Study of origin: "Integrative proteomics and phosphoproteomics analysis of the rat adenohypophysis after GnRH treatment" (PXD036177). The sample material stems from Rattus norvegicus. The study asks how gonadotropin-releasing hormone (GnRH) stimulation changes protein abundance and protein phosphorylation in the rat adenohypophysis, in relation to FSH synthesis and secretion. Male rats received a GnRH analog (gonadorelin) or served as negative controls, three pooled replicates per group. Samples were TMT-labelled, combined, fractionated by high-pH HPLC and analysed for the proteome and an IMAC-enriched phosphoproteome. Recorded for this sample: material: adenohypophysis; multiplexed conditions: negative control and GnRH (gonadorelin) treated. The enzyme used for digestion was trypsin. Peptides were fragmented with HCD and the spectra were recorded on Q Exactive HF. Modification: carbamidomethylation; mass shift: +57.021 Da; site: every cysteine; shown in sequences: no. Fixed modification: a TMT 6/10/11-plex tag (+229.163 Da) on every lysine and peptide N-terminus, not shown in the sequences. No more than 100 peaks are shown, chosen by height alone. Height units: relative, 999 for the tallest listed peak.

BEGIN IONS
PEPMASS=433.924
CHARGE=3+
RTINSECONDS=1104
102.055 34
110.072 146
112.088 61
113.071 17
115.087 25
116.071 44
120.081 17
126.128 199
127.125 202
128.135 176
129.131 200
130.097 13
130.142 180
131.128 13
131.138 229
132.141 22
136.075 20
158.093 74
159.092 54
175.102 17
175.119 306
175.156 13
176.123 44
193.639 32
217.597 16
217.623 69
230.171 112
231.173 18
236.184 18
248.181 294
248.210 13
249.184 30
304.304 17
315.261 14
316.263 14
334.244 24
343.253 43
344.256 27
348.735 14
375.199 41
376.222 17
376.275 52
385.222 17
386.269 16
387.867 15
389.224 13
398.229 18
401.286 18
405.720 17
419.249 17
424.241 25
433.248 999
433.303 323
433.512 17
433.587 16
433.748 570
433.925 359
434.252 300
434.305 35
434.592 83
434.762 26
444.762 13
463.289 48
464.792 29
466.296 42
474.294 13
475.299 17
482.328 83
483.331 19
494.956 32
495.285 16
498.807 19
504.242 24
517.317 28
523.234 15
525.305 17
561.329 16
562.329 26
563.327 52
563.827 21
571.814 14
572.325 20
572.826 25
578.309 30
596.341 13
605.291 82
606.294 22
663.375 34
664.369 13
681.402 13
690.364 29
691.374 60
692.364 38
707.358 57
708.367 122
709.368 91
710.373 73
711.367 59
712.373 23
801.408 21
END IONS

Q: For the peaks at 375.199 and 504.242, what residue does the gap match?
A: A gap of 129.043 fits glutamate (E), residue mass 129.043.

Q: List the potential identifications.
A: {"RLPVTEAER": "98%"}

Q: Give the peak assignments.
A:
| m/z | ion |
|---|---|
| 102.055 | E immonium |
| 112.088 | R-NH3 immonium |
| 126.128 | reporter |
| 127.125 | reporter |
| 128.135 | reporter |
| 129.131 | reporter |
| 130.142 | reporter |
| 131.138 | reporter |
| 132.141 | reporter isotope |
| 158.093 | y(1)-NH3 |
| 175.119 | y(1) |
| 176.123 | y(1) isotope |
| 193.639 | b(1)++ |
| 230.171 | intact tag |
| 231.173 | intact tag isotope |
| 375.199 | y(3) |
| 386.269 | b(1) |
| 433.925 | precursor+++ |
| 463.289 | b(6)++ |
| 482.328 | b(2)-NH3 |
| 483.331 | b(2)-NH3 isotope |
| 498.807 | b(7)++ |
| 504.242 | y(4) |
| 563.327 | b(8)++ |
| 563.827 | b(8)++ isotope |
| 605.291 | y(5) |
| 606.294 | y(5) isotope |
| 801.408 | y(7) |

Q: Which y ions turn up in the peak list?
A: y1, y3, y4, y5 and y7.

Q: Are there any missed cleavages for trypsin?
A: 1 missed: after R1.

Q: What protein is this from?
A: Torsin-1A-interacting protein 2 (Tor1aip2, Q6P752), residues 288 to 296.